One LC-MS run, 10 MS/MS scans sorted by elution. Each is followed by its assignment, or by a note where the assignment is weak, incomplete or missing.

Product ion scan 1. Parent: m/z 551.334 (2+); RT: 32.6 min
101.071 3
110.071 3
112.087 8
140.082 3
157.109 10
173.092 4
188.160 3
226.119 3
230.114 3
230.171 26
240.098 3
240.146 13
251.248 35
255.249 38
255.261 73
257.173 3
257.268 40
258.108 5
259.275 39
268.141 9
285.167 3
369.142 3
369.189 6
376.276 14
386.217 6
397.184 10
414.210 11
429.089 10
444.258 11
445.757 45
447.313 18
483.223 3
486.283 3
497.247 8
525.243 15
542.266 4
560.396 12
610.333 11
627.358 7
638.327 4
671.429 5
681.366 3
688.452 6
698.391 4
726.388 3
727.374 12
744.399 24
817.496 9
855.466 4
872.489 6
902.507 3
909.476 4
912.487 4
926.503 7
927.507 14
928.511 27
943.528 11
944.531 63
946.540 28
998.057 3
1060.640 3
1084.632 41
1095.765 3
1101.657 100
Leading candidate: RQEQIAK[+229.1629]
P(correct): 75%
Ion assignments: p 1101.657, intact tag 230.171, y2 447.313, b4-NH3 525.243, y1 376.276, y3 560.396, b3 414.210, b3-NH3 397.184, b2-NH3 268.141, y5 817.496, Imm-R-NH3 112.087, a3 386.217, y4 688.452, y4-NH3 671.429, b5-NH3 638.327, b4 542.266, a6 698.391, b2 285.167, Imm-Q 101.071, a2 257.173, b6 726.388

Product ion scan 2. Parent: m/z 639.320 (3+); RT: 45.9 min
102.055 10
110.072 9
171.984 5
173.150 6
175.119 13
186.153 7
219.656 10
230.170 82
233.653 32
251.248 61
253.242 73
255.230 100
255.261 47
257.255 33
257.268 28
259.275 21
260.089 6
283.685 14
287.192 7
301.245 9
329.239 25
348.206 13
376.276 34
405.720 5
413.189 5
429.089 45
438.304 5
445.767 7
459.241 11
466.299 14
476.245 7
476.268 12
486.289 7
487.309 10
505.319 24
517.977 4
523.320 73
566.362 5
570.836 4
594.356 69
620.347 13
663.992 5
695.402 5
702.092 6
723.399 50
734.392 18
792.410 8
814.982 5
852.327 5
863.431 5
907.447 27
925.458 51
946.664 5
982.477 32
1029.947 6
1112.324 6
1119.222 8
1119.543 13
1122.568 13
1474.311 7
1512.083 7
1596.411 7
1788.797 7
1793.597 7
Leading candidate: [+229.1629]-VHGAESN[+0.9840]GAENDEK[+229.1629]
P(correct): 90%
Mods: a TMT 6/10/11-plex tag on the N-terminus, deamidation on N7 and a TMT 6/10/11-plex tag on K14
Taxon: Cyprinodon variegatus
Ion assignments: intact tag 230.170, b3 523.320, b4 594.356, b7 925.458, b5 723.399, y1 376.276, b2++ 233.653, b8 982.477, b7-H2O 907.447, b1 329.239, y2 505.319, y4 734.392, b2 466.299, y3 620.347, Imm-E 102.055, y2-H2O 487.309, a1 301.245, Imm-H 110.072, SN[+0.9840]G internal 260.089, a2 438.304, y5 863.431, a5 695.402, a4 566.362, b6++ 405.720

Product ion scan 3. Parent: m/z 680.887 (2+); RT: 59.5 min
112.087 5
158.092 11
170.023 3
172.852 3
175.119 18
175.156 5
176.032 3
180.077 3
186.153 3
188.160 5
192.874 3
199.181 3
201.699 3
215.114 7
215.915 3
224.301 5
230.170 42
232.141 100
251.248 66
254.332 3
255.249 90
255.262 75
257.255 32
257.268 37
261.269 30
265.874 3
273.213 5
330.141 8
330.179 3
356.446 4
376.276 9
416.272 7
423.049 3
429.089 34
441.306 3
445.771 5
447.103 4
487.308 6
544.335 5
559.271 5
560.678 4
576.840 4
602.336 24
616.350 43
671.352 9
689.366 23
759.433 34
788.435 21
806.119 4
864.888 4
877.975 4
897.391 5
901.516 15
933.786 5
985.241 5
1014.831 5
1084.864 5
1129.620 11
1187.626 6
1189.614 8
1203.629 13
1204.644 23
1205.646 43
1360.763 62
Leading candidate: K[+229.1629]EDSVIIDGR
P(correct): 65%
Next best: [+229.1629]-KEDSVIIDGR (prob. 25%)
Taxon: Cyprinodon variegatus
Ion assignments for the leading candidate: y2 232.141, p 1360.763, intact tag 230.170, y7 759.433, b3 602.336, b4 689.366, b5 788.435, y1 175.119, b6 901.516, b8 1129.620, y1-NH3 158.092, b4-H2O 671.352, y3-NH3 330.141, y2-NH3 215.114, b2 487.308, Imm-R-NH3 112.087

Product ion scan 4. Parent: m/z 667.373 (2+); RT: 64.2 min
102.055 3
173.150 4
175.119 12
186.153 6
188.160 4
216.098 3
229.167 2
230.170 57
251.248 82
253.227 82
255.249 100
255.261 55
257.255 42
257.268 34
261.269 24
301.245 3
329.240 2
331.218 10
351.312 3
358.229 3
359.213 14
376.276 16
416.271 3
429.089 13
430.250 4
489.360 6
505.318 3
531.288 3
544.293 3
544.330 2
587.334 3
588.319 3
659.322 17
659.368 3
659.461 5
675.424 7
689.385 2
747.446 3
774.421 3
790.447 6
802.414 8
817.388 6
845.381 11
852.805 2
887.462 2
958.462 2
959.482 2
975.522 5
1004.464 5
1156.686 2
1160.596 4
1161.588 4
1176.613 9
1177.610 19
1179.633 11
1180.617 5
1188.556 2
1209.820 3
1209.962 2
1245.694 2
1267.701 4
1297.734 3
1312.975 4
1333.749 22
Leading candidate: [+229.1629]-EANN[+0.9840]GELK[+229.1629]
P(correct): 75%
Ion assignments: intact tag 230.170, b4 659.322, y1 376.276, b1 359.213, b6 845.381, a1 331.218, y4 675.424, a6 817.388, y5 790.447, y2 489.360, y7 975.522, b2 430.250, b3 544.293, Imm-E 102.055, y6-NH3 887.462, b7 958.462

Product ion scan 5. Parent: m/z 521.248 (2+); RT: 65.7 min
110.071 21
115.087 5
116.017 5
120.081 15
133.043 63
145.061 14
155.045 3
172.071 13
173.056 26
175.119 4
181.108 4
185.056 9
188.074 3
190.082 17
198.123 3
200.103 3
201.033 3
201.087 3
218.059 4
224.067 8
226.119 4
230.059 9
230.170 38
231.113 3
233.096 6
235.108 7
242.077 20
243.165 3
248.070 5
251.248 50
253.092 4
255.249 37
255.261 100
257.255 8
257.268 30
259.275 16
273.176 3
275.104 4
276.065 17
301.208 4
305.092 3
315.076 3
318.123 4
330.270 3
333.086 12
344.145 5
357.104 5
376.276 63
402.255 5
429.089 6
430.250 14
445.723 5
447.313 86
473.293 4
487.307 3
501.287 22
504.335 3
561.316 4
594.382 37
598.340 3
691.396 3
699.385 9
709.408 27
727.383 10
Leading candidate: DGC[+57.0215]DFAK[+229.1629]
P(correct): 98%
Mods: carbamidomethylation on C3 and a TMT 6/10/11-plex tag on K7
Ion assignments: y2 447.313, Imm-C(cam) 133.043, y1 376.276, intact tag 230.170, y3 594.382, y4 709.408, b2 173.056, Imm-F 120.081, a2 145.061, b3 333.086, a3 305.092, b2-H2O 155.045, y4-H2O 691.396, b3-H2O 315.076

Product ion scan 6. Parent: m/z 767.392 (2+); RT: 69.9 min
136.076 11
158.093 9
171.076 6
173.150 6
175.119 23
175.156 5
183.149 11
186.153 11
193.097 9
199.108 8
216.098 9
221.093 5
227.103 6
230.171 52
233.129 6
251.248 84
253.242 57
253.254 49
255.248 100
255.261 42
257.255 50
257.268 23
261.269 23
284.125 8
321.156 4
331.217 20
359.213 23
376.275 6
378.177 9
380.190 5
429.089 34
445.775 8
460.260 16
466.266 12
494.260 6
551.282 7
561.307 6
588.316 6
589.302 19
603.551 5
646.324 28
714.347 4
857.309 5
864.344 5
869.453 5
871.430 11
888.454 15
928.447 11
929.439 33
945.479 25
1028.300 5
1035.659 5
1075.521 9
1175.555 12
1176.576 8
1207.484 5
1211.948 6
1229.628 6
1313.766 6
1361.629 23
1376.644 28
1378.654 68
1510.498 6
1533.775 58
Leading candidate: [+229.1629]-ETEGP[+15.9949]P[+15.9949]GPIGYR
P(correct): 75%
Ion assignments: p 1533.775, intact tag 230.171, b7 929.439, b4 646.324, y9 945.479, b1 359.213, y1 175.119, a1 331.217, b3 589.302, b2 460.260, y8 888.454, Imm-Y 136.076, y9-NH3 928.447, y8-NH3 871.430, y3-NH3 378.177, y1-NH3 158.093, GP[+15.9949]P[+15.9949] internal 284.125, P[+15.9949]P[+15.9949]GPIG internal 551.282, a3 561.307, P[+15.9949]P[+15.9949]GPI internal 494.260, y5-NH3 588.316, y2-NH3 321.156

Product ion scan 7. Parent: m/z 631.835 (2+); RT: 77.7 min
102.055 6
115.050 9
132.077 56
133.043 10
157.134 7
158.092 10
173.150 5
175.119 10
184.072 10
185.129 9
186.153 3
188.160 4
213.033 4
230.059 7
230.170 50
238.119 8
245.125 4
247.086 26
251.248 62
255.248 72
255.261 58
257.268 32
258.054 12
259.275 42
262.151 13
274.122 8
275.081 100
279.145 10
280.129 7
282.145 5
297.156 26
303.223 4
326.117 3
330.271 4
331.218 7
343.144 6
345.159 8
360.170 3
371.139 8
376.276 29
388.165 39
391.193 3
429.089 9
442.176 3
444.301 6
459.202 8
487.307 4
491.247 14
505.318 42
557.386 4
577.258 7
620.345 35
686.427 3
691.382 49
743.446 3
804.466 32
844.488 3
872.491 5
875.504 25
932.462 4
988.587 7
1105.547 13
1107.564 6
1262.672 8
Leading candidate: NC[+57.0215]LALADEK[+229.1629]
P(correct): 99%
Mods: carbamidomethylation on C2 and a TMT 6/10/11-plex tag on K9
Ion assignments: b2 275.081, intact tag 230.170, y4 691.382, y2 505.318, b3 388.165, y3 620.345, y5 804.466, y1 376.276, a2 247.086, y6 875.504, b2-NH3 258.054, Imm-C(cam) 133.043, b3-NH3 371.139, C[+57.0215]LA internal 345.159, b4 459.202, y7 988.587, Imm-E 102.055, y2-H2O 487.307, a3 360.170, b4-NH3 442.176

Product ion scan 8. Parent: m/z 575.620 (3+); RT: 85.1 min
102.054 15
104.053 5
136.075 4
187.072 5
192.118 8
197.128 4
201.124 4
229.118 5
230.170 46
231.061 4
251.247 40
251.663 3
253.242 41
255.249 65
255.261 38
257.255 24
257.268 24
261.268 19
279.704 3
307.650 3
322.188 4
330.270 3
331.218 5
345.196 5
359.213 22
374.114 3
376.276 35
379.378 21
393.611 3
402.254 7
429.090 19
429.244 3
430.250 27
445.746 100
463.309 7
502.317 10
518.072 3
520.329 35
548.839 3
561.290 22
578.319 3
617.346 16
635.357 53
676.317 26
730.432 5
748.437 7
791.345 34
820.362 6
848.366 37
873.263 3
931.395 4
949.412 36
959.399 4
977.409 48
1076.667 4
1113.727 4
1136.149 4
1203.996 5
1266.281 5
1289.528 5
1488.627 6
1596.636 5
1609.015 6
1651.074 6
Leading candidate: [+229.1629]-EAMDDGEIN[+0.9840]GSK[+229.1629]
P(correct): 90%
Mods: a TMT 6/10/11-plex tag on the N-terminus, deamidation on N9 and a TMT 6/10/11-plex tag on K12
Taxon: Cyprinodon variegatus
Ion assignments: y4 635.357, b7 977.409, intact tag 230.170, b6 848.366, a7 949.412, y3 520.329, y1 376.276, b5 791.345, b2 430.250, b4 676.317, b3 561.290, b1 359.213, y4-H2O 617.346, Imm-E 102.054, y3-H2O 502.317, y2 463.309, y5 748.437, a2 402.254, y5-H2O 730.432, Imm-M 104.053, a1 331.218, b7-H2O 959.399, y3-H2O++ 251.663

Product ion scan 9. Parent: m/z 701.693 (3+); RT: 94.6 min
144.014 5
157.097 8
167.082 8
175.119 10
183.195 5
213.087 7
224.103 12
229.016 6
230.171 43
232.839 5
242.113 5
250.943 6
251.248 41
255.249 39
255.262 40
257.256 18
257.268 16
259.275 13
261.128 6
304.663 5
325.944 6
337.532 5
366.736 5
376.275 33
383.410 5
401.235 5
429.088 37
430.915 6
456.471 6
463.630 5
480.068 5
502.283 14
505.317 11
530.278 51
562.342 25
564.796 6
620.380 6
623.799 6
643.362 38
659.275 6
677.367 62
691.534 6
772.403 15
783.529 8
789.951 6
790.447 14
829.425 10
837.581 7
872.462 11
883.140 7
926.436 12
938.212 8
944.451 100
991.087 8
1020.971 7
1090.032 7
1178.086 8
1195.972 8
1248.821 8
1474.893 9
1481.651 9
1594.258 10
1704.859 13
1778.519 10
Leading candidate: [+229.1629]-GNELEGDPSGGALN[+0.9840]GEK[+229.1629]
P(correct): 90%
Mods: a TMT 6/10/11-plex tag on the N-terminus, deamidation on N14 and a TMT 6/10/11-plex tag on K17
Taxon: Cyprinodon variegatus
Ion assignments: b7 944.451, y4 677.367, b3 530.278, intact tag 230.171, b4 643.362, y1 376.275, y3 562.342, b5 772.403, y5 790.447, a3 502.283, PSG-H2O internal 224.103, b7-H2O 926.436, y2 505.317, b6 829.425, DP internal 213.087, b2 401.235, PSG internal 242.113

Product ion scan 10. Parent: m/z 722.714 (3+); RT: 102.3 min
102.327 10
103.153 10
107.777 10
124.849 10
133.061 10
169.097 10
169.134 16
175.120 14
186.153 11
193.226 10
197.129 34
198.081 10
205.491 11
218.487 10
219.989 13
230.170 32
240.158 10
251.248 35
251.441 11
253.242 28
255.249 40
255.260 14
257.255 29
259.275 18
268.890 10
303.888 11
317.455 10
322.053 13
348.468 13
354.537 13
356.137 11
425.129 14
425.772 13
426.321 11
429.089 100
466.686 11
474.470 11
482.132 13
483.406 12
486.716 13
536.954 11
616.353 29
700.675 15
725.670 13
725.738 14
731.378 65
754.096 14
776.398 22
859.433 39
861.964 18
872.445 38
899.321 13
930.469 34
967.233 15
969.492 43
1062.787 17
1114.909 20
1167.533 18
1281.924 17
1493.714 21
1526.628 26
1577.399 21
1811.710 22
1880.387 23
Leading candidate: [+229.1629]-GLSEDQAPVAPPAVATEER
P(correct): 90%
Mods: a TMT 6/10/11-plex tag on the N-terminus
Taxon: Cyprinodon variegatus
Peptide ends: one end was not made by the enzyme
Ion assignments: b5 731.378, y9 969.492, b6 859.433, y8 872.445, b7 930.469, intact tag 230.170, b4 616.353, y1 175.120

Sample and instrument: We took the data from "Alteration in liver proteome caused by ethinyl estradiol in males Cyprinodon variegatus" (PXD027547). The specimen is from Cyprinodon variegatus. Recorded for this sample: run type: fraction series; material: liver; sex: male; TMT mix: 5 ethinyl estradiol 100 ng/L pools and 5 solvent control (DMSO) pools; time: 7 days exposure. Protease used: trypsin. Mass spectrometer: LTQ Orbitrap Elite.